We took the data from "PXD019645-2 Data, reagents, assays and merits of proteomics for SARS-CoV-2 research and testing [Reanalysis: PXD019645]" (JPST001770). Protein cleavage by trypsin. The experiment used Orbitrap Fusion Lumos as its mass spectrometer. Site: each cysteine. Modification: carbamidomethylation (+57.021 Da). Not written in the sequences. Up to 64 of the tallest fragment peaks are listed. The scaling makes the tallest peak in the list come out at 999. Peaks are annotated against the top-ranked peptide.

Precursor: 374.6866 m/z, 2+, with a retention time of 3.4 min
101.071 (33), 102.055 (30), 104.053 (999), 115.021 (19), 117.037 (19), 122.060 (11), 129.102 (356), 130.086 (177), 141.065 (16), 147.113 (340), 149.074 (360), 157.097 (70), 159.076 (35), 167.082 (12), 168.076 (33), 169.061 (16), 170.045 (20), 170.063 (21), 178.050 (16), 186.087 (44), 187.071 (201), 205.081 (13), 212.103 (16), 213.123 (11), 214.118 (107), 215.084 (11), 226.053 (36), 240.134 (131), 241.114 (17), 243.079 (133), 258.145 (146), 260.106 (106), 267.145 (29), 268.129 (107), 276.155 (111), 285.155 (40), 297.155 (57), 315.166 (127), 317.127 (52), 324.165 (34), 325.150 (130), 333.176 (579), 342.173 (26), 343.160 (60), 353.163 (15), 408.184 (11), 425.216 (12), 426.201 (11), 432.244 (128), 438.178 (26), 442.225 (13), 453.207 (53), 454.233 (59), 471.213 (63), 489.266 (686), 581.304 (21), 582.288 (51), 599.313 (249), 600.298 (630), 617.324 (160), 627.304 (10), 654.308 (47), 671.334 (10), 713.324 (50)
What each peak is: {"147.113": "y(1) +K", "276.155": "y(2) +E", "333.176": "y(3) +G", "432.244": "y(4) +V", "489.266": "y(5) +G", "617.324": "y(6) +Q", "260.106": "b(2) +MQ", "317.127": "b(3) +G", "129.102": "y(1)-H2O", "130.086": "y(1)-NH3", "258.145": "y(2)-H2O", "315.166": "y(3)-H2O", "599.313": "y(6)-H2O", "600.298": "y(6)-NH3", "243.079": "b(2)-NH3", "157.097": "int(GV)", "159.076": "int(GE-CO)", "169.061": "int(GE-H2O)", "186.087": "int(QG)", "187.071": "int(GE)", "214.118": "int(GVG)", "285.155": "int(QGV)", "343.160": "int(GVGE)", "101.071": "imm. Q", "102.055": "imm. E", "104.053": "imm. M"}
Putative IDs:
  MQGVGEK: 0.99
PTMs: none
Molecular formula: C30H53N9O11S
Explained intensity: 78%
Observed mass: 747.359 Da